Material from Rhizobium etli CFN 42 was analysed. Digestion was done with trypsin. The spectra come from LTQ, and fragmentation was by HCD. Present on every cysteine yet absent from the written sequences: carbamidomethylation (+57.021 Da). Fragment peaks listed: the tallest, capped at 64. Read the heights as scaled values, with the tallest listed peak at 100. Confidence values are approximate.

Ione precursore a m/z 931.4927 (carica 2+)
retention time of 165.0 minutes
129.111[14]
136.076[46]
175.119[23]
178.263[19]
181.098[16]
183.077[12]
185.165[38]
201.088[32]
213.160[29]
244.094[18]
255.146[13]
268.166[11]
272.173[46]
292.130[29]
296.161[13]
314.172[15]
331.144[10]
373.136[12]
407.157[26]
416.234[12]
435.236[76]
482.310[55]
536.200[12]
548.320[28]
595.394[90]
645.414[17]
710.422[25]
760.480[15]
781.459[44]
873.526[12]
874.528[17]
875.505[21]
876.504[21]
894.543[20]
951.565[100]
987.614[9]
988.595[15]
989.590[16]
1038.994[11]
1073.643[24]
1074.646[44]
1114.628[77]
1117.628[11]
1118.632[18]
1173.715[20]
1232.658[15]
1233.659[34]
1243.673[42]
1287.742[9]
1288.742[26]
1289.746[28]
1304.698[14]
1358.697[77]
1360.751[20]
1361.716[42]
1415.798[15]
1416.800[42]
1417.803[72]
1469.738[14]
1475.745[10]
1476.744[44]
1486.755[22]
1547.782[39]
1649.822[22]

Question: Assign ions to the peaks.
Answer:
136.076	immonium Y
175.119	y1
185.165	a2
213.160	b2
244.094	int QD
255.146	y2-NH3
272.173	y2
292.130	int YQ
373.136	int QDE
407.157	int YQD
482.310	y4
536.200	int YQDE
595.394	y5
710.422	y6
781.459	y7
894.543	y8
951.565	y9
1114.628	y10
1243.673	y11
1358.697	y12
1469.738	y13-NH3
1486.755	y13
1649.822	y14

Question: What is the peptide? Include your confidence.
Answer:
#1 LVYQDEYGLADLPLPR, probability 99%

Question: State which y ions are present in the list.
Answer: y1, y2, y4, y5, y6, y7, y8, y9, y10, y11, y12, y13 and y14.

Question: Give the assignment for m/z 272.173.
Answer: At m/z 272.173: y2, corresponding to the last 2 residues (PR), charge 1+.